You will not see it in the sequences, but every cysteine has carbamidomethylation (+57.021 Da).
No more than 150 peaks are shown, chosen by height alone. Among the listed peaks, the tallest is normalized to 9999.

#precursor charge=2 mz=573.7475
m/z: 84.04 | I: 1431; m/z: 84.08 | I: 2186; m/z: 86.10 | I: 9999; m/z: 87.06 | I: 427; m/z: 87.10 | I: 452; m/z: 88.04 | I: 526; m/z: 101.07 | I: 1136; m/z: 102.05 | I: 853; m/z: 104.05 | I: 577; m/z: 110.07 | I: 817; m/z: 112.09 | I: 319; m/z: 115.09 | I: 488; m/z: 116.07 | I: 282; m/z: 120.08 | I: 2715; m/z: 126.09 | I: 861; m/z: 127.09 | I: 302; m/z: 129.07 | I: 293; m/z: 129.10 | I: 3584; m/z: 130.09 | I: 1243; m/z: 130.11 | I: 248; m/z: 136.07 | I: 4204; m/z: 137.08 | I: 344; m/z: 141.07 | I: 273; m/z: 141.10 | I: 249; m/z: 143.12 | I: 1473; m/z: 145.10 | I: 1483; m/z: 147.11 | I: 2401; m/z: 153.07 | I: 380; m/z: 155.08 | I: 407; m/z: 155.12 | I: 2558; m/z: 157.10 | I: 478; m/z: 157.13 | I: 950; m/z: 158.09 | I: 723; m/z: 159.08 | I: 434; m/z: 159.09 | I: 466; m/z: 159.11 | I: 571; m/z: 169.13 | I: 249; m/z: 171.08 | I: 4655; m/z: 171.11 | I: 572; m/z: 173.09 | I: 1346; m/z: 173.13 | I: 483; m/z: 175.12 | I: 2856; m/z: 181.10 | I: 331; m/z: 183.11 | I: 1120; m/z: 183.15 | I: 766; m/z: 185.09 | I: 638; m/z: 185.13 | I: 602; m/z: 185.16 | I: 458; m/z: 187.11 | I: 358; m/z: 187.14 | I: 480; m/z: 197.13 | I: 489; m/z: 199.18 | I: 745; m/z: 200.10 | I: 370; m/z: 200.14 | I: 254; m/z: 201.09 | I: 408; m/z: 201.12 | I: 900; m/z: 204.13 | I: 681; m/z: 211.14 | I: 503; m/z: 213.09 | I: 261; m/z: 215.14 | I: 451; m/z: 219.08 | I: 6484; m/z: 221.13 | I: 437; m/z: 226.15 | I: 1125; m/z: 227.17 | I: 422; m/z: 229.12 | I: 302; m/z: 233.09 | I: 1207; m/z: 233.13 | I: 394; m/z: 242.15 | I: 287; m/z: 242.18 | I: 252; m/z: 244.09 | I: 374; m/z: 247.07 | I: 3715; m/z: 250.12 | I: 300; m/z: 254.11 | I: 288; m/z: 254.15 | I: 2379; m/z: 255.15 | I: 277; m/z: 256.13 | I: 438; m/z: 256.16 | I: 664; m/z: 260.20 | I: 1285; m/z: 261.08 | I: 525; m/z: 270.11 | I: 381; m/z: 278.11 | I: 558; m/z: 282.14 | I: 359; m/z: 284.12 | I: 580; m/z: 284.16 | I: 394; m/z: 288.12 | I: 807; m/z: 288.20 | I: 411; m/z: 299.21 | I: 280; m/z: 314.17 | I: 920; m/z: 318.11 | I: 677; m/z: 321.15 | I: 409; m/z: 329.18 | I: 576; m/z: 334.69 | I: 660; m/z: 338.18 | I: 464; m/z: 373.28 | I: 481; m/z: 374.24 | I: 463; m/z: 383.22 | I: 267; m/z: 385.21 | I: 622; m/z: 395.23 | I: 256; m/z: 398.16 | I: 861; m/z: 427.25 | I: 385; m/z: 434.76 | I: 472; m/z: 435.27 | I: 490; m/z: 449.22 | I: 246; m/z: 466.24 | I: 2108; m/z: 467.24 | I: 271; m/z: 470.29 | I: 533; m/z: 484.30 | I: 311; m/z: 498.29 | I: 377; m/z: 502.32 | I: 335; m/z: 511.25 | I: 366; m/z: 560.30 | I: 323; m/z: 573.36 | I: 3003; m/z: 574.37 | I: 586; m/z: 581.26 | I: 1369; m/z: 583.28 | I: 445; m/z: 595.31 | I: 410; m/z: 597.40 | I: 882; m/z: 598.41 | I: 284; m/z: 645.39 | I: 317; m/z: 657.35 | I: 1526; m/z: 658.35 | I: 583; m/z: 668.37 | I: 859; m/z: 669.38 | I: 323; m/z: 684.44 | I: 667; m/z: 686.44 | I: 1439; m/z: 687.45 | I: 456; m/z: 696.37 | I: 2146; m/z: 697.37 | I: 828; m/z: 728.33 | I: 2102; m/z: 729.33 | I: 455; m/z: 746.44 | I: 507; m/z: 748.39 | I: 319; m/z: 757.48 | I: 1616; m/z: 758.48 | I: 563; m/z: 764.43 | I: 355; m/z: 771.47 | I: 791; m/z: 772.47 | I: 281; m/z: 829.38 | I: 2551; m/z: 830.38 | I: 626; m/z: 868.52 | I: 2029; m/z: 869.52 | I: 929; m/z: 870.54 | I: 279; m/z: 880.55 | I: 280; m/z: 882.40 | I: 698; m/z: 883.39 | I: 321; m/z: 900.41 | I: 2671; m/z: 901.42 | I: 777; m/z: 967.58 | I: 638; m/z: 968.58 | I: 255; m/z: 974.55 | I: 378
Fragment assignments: 84.04 (immonium Q-NH3) | 88.04 (a1) | 101.07 (immonium Q) | 104.05 (immonium M) | 112.09 (immonium R-NH3) | 120.08 (immonium F) | 136.07 (immonium Y) | 137.08 (immonium Y 13C) | 158.09 (y1-NH3) | 175.12 (y1) | 219.08 (a2) | 247.07 (b2) | 318.11 (b3) | 321.15 (y2-NH3) | 338.18 (y2) | 449.22 (y3-NH3) | 466.24 (y3) | 467.24 (y3 13C) | 581.26 (y4) | 728.33 (y5) | 729.33 (y5 13C) | 829.38 (y6) | 830.38 (y6 13C) | 882.40 (y7-H2O) | 883.39 (y7-NH3) | 900.41 (y7) | 901.42 (y7 13C)
Sequence: DMATFDQYR
Posterior probability: 0.99
Next best: none close
Mods: none | Molecular formula: C49H71N13O17S | Precursor error: -0.6 ppm | Share of listed intensity explained: 29% | Bond coverage: 7 of 8 | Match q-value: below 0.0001 | Protein's organism: Phaeodactylum tricornutum

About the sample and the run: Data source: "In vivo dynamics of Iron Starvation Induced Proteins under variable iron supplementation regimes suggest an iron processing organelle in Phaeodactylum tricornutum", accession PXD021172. Material from Phaeodactylum tricornutum was analysed. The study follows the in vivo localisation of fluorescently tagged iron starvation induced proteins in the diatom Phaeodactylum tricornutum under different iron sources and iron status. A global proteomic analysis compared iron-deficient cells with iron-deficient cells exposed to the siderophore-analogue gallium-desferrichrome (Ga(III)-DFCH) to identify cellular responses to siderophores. Sample details: material: cells. Cleaved with trypsin. Data acquired on Q Exactive Plus.